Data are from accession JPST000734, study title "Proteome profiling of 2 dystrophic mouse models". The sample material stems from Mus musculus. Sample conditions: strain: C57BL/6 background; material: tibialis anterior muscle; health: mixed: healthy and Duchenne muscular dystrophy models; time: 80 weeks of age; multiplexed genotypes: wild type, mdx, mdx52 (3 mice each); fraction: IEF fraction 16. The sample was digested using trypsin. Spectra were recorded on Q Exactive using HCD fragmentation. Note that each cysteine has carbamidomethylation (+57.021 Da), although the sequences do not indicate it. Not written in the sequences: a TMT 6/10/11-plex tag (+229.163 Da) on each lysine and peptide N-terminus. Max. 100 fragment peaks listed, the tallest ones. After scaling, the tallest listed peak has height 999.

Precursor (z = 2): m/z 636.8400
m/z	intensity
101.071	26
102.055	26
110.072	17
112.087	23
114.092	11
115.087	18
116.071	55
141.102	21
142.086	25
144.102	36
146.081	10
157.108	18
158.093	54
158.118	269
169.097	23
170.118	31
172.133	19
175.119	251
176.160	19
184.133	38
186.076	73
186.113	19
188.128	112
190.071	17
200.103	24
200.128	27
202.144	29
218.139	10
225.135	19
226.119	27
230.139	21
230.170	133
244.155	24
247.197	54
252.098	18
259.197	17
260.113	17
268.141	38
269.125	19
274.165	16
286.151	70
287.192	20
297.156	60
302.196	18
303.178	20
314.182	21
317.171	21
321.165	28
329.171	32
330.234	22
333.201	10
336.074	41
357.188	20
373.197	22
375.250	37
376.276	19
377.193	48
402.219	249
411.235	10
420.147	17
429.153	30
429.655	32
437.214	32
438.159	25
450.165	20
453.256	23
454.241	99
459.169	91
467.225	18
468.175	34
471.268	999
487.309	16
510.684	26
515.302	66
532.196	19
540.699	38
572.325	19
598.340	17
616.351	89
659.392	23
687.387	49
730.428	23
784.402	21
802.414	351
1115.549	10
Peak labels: Imm-Q (101.071); Imm-R-NH3 (112.087); int(PA-CO) (141.102); y1-H2O (157.108); y1-NH3 (158.093); int(PA) (169.097); y1 (175.119); int(AQ) (200.103); intact tag (230.170); a1 (259.197); y2-NH3 (286.151); b1 (287.192); int(PAQ) (297.156); y2 (303.178); y6 2+ (329.171); y3-NH3 (357.188); b2 (402.219); y4-H2O (453.256); y4-NH3 (454.241); y4 (471.268); a3 (487.309); b3 (515.302); b4-H2O (598.340); b4 (616.351); a5 (659.392); b5 (687.387); b6-H2O (784.402); b6 (802.414)
Candidates, best first:
  GDLTADPAQR, probability 0.99
Chemical formula: C50[13C]4H90N15[15N]O19
Share of listed intensity explained: 60%
Bonds covered: 8 of 9
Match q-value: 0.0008
Neutral mass: 1271.665 Da
Residues the ladder does not order: P7-A8